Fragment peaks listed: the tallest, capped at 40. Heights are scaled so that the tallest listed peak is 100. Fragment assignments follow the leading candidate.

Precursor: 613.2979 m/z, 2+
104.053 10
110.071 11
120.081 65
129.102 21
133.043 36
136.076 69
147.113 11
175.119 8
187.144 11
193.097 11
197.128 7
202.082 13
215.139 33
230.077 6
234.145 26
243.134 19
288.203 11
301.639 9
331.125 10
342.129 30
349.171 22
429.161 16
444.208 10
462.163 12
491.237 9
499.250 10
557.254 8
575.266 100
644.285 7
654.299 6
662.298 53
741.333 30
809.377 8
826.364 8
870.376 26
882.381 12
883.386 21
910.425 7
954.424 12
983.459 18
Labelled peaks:
104.053  immonium M
136.076  immonium Y
175.119  y(1)
215.139  a(2)
243.134  b(2)
491.237  y(4)
654.299  y(5)
741.333  y(6)
870.376  y(7)
983.459  y(8)
Matches:
1. ELLESYMQGR	almost certain, 99%
Monoisotopic mass: 1224.5809 Da
Precursor mass error: +0.3 ppm
Share of listed intensity explained: 28%
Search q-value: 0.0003
Protein: Prothrombin (f2.S, Q6DFJ5)
Species: Xenopus laevis
Order not shown by the fragments: E1-L2, M7-G9

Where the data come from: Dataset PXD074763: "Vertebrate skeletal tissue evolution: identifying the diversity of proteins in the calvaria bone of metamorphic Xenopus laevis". The sample originates from Xenopus laevis. The peptides come from proteins digested with trypsin. The peptides were measured on Q Exactive HF-X. Note that fragments of known charge are reported as if singly charged.